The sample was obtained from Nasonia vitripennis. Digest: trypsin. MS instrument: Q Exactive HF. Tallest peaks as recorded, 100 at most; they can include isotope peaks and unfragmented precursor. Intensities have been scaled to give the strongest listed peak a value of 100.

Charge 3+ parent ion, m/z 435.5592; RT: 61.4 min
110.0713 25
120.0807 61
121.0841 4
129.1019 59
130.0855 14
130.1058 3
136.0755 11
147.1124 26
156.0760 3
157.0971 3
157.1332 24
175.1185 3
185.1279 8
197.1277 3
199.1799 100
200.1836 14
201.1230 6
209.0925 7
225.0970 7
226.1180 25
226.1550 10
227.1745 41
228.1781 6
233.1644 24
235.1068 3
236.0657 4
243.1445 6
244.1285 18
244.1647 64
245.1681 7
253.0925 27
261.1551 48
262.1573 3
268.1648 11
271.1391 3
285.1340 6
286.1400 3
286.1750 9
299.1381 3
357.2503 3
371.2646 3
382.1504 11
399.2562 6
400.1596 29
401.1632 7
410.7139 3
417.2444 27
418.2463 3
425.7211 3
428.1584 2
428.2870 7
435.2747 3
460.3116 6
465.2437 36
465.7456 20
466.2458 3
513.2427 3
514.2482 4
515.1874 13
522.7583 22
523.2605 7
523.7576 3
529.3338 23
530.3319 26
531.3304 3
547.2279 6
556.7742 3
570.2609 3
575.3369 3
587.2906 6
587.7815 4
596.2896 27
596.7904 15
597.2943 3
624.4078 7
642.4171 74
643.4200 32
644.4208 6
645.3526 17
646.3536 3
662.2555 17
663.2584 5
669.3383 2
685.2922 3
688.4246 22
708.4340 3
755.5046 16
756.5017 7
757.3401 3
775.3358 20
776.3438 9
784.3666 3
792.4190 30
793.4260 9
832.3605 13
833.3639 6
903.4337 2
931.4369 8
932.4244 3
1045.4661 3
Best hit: LFDHFDIGVNK, probability 0.99
Modified residues: none
Formula: C61H89N15O17
Calculated monoisotopic mass: 1303.6561 Da
Error: -0.2 ppm
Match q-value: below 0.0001
Taxon: Nasonia vitripennis
Measured neutral mass: 1303.656 Da
Residues whose order the peaks leave open: G8-V9
Peak identities: immonium H (110.0713); immonium F (120.0807); immonium F iso1 (121.0841); y1-18 (129.1019); y1-17 (130.0855); y1-18 iso1 (130.1058); y1 (147.1124); a2 (233.1644); b2-18 (243.1445); y2-17 (244.1285); b2 (261.1551); b2 iso1 (262.1573); internal-GVN (271.1391); internal-DIG (286.1400); internal-FDH (400.1596); internal-FDH iso1 (401.1632); y4 (417.2444); y4 iso1 (418.2463); y8(2+) (465.2437); y8(2+) iso1 (465.7456); y8(2+) iso2 (466.2458); b4 (513.2427); y9-17(2+) (514.2482); internal-DHFD (515.1874); b9(2+) (522.7583); b9(2+) iso1 (523.2605); b9(2+) iso2 (523.7576); y5 (530.3319); y5 iso1 (531.3304); internal-FDHF (547.2279); y10-18(2+) (587.2906); y10-17(2+) (587.7815); y10(2+) (596.2896); y10(2+) iso1 (596.7904); y10(2+) iso2 (597.2943); y6 (645.3526); y6 iso1 (646.3536); b6 (775.3358); b6 iso1 (776.3438); y7 (792.4190); y7 iso1 (793.4260)